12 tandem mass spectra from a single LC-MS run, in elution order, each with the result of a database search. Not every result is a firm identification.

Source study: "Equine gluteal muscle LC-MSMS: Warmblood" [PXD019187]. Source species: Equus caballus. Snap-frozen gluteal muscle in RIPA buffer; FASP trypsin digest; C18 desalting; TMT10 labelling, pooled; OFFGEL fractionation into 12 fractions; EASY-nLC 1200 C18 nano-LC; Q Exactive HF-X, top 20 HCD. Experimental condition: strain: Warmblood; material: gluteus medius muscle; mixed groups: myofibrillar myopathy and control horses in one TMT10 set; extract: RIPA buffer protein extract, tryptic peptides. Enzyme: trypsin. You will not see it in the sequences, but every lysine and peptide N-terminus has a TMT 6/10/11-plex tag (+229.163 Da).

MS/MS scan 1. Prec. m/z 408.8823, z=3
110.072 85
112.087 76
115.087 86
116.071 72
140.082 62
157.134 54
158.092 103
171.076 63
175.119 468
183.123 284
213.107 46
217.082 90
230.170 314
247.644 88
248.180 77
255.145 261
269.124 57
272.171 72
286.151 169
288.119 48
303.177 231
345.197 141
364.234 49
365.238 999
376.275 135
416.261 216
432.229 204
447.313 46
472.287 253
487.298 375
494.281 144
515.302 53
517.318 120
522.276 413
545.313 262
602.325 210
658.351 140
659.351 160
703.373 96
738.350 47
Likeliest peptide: YETDAIQR, probability 99%
Calculated mass: 1223.6349 Da | Error: -8.0 ppm | Intensity explained: 58% | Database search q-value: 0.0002
Matched peaks: 112.09 = imm(R-NH3), 158.09 = y(1)-NH3, 175.12 = y(1), 217.08 = internal-TD, 230.17 = tag ion, 286.15 = y(2)-NH3, 288.12 = internal-TDA, 303.18 = y(2), 365.24 = a(1), 416.26 = y(3), 487.30 = y(4), 494.28 = a(2), 522.28 = b(2), 602.33 = y(5), 703.37 = y(6), 738.35 = b(4)

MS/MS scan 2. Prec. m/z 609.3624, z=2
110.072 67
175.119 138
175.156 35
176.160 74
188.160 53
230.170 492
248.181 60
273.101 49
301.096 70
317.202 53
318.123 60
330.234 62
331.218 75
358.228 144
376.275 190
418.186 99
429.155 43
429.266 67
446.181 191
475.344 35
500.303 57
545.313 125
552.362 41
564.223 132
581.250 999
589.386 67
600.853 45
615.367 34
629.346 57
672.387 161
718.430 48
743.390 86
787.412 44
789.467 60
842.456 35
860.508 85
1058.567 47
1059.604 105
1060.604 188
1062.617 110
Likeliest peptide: QAAENVK, probability 99%
Calculated mass: 1216.7181 Da | Error: -6.5 ppm | Intensity explained: 33% | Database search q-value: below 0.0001
Matched peaks: 230.17 = tag ion, 330.23 = a(1), 358.23 = b(1), 376.28 = y(1), 429.27 = b(2), 475.34 = y(2), 500.30 = b(3), 589.39 = y(3), 600.85 = parent-NH3++, 629.35 = b(4), 718.43 = y(4), 743.39 = b(5), 789.47 = y(5), 842.46 = b(6), 860.51 = y(6)

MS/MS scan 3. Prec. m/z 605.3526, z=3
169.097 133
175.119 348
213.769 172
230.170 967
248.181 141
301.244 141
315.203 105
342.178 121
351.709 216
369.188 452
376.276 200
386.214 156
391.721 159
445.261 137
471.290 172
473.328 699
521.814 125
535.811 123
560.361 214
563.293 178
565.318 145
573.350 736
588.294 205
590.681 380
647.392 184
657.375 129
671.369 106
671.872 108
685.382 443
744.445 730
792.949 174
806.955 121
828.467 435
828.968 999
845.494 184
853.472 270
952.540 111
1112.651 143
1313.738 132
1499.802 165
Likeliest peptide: ENSPIQSIRSPK, probability 90%
Calculated mass: 1813.0463 Da | Error: -5.7 ppm | Intensity explained: 22% | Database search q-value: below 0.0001
Matched peaks: 230.17 = tag ion, 376.28 = y(1), 445.26 = a(2), 473.33 = y(2), 560.36 = y(3), 671.37 = b(10)++, 671.87 = b(10)++ 13C

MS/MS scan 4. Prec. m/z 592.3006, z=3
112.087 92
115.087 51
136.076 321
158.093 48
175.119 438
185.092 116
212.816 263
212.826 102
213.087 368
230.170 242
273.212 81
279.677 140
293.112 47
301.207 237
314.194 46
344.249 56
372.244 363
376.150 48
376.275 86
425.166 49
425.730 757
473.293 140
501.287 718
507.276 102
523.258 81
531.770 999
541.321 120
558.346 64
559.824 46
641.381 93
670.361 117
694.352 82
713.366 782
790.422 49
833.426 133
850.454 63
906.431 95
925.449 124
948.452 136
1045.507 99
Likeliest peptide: AAEPDPDYENLRR, probability 99%
Calculated mass: 1773.8849 Da | Error: -2.8 ppm | Intensity explained: 88% | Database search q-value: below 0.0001
Matched peaks: 112.09 = imm(R-NH3), 136.08 = imm(Y), 158.09 = y(1)-NH3, 175.12 = y(1), 185.09 = internal-PD-CO, 213.09 = internal-PD, 230.17 = tag ion, 273.21 = a(1), 279.68 = y(4)++, 293.11 = internal-YE, 301.21 = b(1), 314.19 = y(2)-NH3, 344.25 = a(2), 372.24 = b(2), 376.15 = internal-PDY, 425.17 = internal-PDPD, 425.73 = y(6)++, 473.29 = a(3), 501.29 = b(3), 523.26 = y(8)-NH3++, 531.77 = y(8)++, 541.32 = y(4)-NH3, 558.35 = y(4), 670.36 = y(5)-NH3, 713.37 = b(5), 833.43 = y(6)-NH3, 850.45 = y(6), 925.45 = b(7), 948.45 = y(7)-NH3, 1045.51 = y(8)-NH3

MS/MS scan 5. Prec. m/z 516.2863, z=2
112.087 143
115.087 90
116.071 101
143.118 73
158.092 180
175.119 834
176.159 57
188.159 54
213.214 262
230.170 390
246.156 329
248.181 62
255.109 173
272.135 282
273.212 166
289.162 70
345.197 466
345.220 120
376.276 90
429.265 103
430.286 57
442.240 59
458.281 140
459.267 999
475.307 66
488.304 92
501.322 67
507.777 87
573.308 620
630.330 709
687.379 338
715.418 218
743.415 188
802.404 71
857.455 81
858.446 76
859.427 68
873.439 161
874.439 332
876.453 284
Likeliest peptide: DLDGLNR, probability 99%
Calculated mass: 1030.5610 Da | Error: -2.9 ppm | Intensity explained: 68% | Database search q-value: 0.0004
Matched peaks: 112.09 = imm(R-NH3), 158.09 = y(1)-NH3, 175.12 = y(1), 230.17 = tag ion, 272.14 = y(2)-NH3, 289.16 = y(2), 345.20 = b(1), 430.29 = a(2), 442.24 = y(4)-NH3, 458.28 = b(2), 459.27 = y(4), 507.78 = parent-NH3++, 573.31 = b(3), 630.33 = b(4), 687.38 = y(6), 715.42 = a(5), 743.42 = b(5), 857.46 = b(6), 858.45 = b(6) 13C

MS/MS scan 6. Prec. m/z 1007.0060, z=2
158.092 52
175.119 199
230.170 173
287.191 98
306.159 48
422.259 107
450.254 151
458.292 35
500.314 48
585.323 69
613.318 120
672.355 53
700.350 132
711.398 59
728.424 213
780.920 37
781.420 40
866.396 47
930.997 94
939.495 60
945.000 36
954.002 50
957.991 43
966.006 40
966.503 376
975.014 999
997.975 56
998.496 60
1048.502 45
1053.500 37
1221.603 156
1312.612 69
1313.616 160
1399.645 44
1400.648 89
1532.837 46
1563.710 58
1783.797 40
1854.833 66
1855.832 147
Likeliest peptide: NRLDYQISVQNM(ox)MR, probability 80% / NRLDYQISVQNMM(ox)R, probability 5%
Matched peaks for the leading candidate: 158.09 = y(1)-NH3, 175.12 = y(1), 230.17 = tag ion, 306.16 = y(2), 500.31 = b(2), 711.40 = b(4)-NH3, 728.42 = b(4), 780.92 = b(11)++, 781.42 = b(11)++ 13C, 975.01 = parent-CH4SO++, 998.50 = parent-NH3++, 1221.60 = y(10)-CH4SO
Probably co-isolated: GYYSPYSVSGSGSTAGSR (2+), giving 450.25 = b(2), 613.32 = b(3), 700.35 = b(4), 866.40 = y(10), 1312.61 = y(14), 1399.65 = y(15)

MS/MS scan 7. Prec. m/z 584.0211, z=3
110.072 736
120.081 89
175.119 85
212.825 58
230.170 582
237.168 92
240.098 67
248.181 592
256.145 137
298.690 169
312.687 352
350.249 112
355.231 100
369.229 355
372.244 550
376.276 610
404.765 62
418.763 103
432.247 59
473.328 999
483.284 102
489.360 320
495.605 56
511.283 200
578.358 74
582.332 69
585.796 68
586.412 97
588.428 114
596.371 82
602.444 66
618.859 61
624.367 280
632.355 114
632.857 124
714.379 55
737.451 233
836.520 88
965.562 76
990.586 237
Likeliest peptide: SHGLLVEQALPK, probability 99%
Calculated mass: 1749.0554 Da | Error: -8.0 ppm | Intensity explained: 61% | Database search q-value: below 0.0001
Matched peaks: 110.07 = imm(H), 230.17 = tag ion, 237.17 = y(2)++, 256.15 = b(3)++, 312.69 = b(4)++, 369.23 = b(5)++, 376.28 = y(1), 418.76 = b(6)++, 473.33 = y(2), 483.28 = b(7)++, 511.28 = b(3), 586.41 = y(3), 596.37 = a(4), 624.37 = b(4), 737.45 = b(5), 836.52 = b(6), 965.56 = b(7)

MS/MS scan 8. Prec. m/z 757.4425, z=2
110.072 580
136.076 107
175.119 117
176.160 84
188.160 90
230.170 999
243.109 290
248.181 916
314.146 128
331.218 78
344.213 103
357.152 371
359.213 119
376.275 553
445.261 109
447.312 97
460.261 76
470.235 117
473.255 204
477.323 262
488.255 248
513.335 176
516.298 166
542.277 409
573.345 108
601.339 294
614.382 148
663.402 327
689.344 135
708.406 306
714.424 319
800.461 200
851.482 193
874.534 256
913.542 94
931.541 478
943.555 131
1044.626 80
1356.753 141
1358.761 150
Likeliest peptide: EELLHWTK, probability 99%
Calculated mass: 1512.8706 Da | Error: -0.1 ppm | Intensity explained: 46% | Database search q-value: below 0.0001
Matched peaks: 110.07 = imm(H), 230.17 = tag ion, 331.22 = a(1), 359.21 = b(1), 376.28 = y(1), 460.26 = a(2), 477.32 = y(2), 488.26 = b(2), 573.35 = a(3), 601.34 = b(3), 663.40 = y(3), 714.42 = b(4), 800.46 = y(4), 851.48 = b(5), 913.54 = y(5)

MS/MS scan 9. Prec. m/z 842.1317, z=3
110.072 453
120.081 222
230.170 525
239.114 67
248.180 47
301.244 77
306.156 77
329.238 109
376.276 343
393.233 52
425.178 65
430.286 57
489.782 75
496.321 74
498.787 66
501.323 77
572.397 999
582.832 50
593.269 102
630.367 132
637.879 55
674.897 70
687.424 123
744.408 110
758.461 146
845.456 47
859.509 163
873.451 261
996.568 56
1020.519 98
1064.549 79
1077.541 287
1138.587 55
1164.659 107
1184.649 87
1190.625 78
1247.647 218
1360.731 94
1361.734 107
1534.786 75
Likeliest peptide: VTAENEFGIGLPAHTADPVK, probability 99%
Calculated mass: 2523.3739 Da | Error: -0.2 ppm | Intensity explained: 90% | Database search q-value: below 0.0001
Matched peaks: 110.07 = imm(H), 120.08 = imm(F), 230.17 = tag ion, 239.11 = internal-HT, 301.24 = a(1), 306.16 = internal-PAH, 329.24 = b(1), 376.28 = y(1), 425.18 = internal-HTAD, 430.29 = b(2), 489.78 = y(7)-H2O++, 498.79 = y(7)++, 501.32 = b(3), 572.40 = y(3), 582.83 = y(9)++, 593.27 = internal-PAHTAD, 630.37 = b(4), 687.42 = y(4), 744.41 = b(5), 758.46 = y(5), 845.46 = a(6), 859.51 = y(6), 873.45 = b(6), 996.57 = y(7), 1020.52 = b(7), 1077.54 = b(8), 1164.66 = y(9), 1190.63 = b(9), 1247.65 = b(10), 1360.73 = b(11), 1361.73 = b(11) 13C

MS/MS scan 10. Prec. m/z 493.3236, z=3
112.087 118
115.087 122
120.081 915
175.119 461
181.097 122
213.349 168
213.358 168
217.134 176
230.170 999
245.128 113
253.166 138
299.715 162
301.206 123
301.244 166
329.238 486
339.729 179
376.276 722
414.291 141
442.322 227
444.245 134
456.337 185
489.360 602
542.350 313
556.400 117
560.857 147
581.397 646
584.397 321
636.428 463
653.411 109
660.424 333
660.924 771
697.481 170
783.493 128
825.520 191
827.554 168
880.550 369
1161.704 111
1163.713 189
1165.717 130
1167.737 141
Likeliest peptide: VIRPFFLK, probability 99%
Calculated mass: 1476.9586 Da | Error: -6.5 ppm | Intensity explained: 58% | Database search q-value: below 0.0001
Matched peaks: 112.09 = imm(R-NH3), 120.08 = imm(F), 217.13 = internal-PF-CO, 230.17 = tag ion, 245.13 = internal-PF, 299.72 = b(3)++, 301.24 = a(1), 329.24 = b(1), 339.73 = b(4)-NH3++, 376.28 = y(1), 442.32 = b(2), 489.36 = y(2), 581.40 = b(3)-NH3, 636.43 = y(3), 783.49 = y(4), 825.52 = b(5)-NH3, 880.55 = y(5)

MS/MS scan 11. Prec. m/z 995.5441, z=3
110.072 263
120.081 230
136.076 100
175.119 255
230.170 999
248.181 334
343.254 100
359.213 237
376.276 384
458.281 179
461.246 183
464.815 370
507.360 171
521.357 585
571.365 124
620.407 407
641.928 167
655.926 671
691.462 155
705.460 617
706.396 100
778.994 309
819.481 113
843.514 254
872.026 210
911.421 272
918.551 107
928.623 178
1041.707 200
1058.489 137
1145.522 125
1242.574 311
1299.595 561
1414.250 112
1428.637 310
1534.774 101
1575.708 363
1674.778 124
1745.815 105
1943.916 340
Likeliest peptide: EVLKLPTAVFEGPSFGYTEQSAR, probability 99%
Calculated mass: 2983.6061 Da | Error: +1.5 ppm | Intensity explained: 81% | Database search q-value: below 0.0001
Matched peaks: 120.08 = imm(F), 136.08 = imm(Y), 175.12 = y(1), 230.17 = tag ion, 359.21 = b(1), 458.28 = b(2), 461.25 = y(4), 464.82 = b(4)++, 521.36 = b(5)++, 571.37 = b(3), 620.41 = b(7)++, 655.93 = b(8)++, 705.46 = b(9)++, 778.99 = b(10)++, 843.51 = b(11)++, 872.03 = b(12)++, 911.42 = y(8), 928.62 = b(4), 1041.71 = b(5), 1058.49 = y(9), 1145.52 = y(10), 1242.57 = y(11), 1299.60 = y(12), 1428.64 = y(13), 1575.71 = y(14), 1674.78 = y(15), 1745.82 = y(16), 1943.92 = y(18)

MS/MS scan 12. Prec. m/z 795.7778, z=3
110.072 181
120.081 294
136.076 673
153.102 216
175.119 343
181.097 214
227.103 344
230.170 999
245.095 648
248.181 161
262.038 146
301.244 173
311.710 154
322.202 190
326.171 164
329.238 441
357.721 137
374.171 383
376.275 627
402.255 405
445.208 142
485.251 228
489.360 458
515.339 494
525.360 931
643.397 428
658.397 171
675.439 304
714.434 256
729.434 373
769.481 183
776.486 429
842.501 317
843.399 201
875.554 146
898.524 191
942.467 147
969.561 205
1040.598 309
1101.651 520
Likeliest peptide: VPVPFEAAPM(ox)PEVTWLK, probability 99%
Calculated mass: 2384.3220 Da | Error: -4.4 ppm | Intensity explained: 59% | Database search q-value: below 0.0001
Matched peaks: 120.08 = imm(F), 227.10 = internal-PE, 230.17 = tag ion, 245.10 = internal-PM(ox), 301.24 = a(1), 326.17 = internal-PEV, 329.24 = b(1), 374.17 = internal-PFE, 376.28 = y(1), 445.21 = internal-PFEA, 489.36 = y(2), 525.36 = b(3), 675.44 = y(3), 769.48 = b(5), 776.49 = y(4), 875.55 = y(5), 898.52 = b(6), 969.56 = b(7), 1040.60 = b(8), 1101.65 = y(7)